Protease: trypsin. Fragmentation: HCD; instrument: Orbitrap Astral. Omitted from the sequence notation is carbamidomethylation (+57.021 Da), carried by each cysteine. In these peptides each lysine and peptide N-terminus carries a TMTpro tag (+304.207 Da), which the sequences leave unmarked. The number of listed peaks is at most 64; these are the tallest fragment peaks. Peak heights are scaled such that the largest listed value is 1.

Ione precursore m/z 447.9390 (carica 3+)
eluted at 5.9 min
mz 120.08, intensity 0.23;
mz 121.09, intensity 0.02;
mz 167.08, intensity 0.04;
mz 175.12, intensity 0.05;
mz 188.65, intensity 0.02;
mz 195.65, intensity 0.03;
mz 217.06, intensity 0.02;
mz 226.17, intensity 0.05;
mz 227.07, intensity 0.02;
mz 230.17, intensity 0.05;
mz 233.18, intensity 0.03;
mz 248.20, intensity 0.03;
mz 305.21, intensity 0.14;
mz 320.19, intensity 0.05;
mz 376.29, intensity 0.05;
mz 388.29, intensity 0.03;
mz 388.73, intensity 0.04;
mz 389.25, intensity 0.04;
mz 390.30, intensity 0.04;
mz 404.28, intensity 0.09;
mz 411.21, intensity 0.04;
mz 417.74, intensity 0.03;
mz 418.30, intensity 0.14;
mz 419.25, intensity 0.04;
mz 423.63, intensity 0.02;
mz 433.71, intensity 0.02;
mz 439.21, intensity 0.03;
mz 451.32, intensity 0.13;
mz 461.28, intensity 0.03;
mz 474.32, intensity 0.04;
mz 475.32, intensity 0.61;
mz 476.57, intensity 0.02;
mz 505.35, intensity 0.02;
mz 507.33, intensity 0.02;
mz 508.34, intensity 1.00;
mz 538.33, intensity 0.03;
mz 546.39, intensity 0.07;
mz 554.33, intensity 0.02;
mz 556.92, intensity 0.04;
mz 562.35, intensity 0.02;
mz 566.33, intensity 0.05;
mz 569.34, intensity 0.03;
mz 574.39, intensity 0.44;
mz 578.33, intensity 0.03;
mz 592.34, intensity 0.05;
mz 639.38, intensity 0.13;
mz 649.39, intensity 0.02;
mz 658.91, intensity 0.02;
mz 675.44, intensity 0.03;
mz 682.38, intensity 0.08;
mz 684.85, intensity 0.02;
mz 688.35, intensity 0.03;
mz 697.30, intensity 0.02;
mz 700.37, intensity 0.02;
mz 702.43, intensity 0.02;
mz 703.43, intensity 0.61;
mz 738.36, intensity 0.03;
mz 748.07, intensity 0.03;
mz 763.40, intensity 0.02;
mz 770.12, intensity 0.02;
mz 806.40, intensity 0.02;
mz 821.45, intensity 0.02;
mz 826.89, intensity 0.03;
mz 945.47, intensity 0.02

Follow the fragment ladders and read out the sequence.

Precursor m/z 447.9390 at 3+ works out to 1340.795 Da neutral mass.

Take water plus a proton (19.018) as the start and read the y series from the C-terminus:
y1 451.32: +432.30 = K(+304.21)
y2 508.34: +57.02 = G
y3 639.38: +131.04 = M
What is left from the last y ion to MH+: 702.42 = residues not identified by this step

b ions read from the N-terminal end; the starting point is a proton (1.007):
b1 418.30: +417.29 = L/I with the terminal +304.21
b2 475.32: +57.02 = G
b3 574.39: +99.07 = V
b4 703.43: +129.04 = E
How far from the last b ion to MH+ minus water? 620.36 = residues not identified by this step

matched_peptide = LGVEMGK; calculated_mass = 1340.798 Da. The mass differences alone cannot distinguish L from I.

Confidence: high, 95%
Peak identities: y(2) 508.34; b(4) 703.43; b(2) 475.32; b(3) 574.39; b(1) 418.30; tag ion 305.21; y(1) 451.32; y(3) 639.38; a(3) 546.39; y(1)++ 226.17; y(3)++ 320.19; a(1) 390.30